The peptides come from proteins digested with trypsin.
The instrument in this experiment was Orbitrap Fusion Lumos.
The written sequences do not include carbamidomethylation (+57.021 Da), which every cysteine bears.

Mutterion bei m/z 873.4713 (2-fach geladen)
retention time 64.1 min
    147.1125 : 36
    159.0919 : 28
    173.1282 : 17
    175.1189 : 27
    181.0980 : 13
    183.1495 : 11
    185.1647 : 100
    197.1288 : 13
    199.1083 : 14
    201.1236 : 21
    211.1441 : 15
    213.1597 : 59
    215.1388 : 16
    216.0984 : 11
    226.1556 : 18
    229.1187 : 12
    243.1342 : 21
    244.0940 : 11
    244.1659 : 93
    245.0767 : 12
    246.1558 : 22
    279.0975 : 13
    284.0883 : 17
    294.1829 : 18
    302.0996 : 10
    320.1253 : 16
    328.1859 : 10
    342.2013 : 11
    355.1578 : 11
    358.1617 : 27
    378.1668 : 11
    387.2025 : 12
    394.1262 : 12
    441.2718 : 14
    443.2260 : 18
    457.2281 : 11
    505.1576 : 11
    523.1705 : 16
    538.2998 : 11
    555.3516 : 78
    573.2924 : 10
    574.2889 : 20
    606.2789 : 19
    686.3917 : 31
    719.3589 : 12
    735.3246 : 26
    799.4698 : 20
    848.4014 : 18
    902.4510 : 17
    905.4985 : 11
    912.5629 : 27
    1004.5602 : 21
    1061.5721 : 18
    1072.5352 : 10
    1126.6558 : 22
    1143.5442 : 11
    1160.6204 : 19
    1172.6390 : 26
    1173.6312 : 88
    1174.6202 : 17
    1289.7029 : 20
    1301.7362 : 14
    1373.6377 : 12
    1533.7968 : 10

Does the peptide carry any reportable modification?
No modification to report.

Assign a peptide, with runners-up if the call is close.
VLEDYDVLLMPTIPK (99%)

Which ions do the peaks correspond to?
y(1)	147.1125
y(2)	244.1659
y(5)	555.3516
y(6)	686.3917
y(7)	799.4698
y(8)	912.5629
y(10)	1126.6558
y(11)	1289.7029
y(13)	1533.7968
b(2)	213.1597
b(3)	342.2013
b(4)	457.2281
b(6)	735.3246
y(2)-H2O	226.1556
y(4)-NH3	441.2718
a(2)	185.1647
int PT-H2O	181.0980
int IP-CO	183.1495
int TI-H2O	197.1288
int PT	199.1083
int IP	211.1441
int TI	215.1388
int LE	243.1342
int ED	245.0767
int DY	279.0975
int DVL	328.1859
int LED	358.1617
int YDV	378.1668
int DYD	394.1262
int EDYD	523.1705

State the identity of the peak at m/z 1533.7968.
m/z 1533.7968 = y(13); the last 13 residues (EDYDVLLMPTIPK), charge 1+.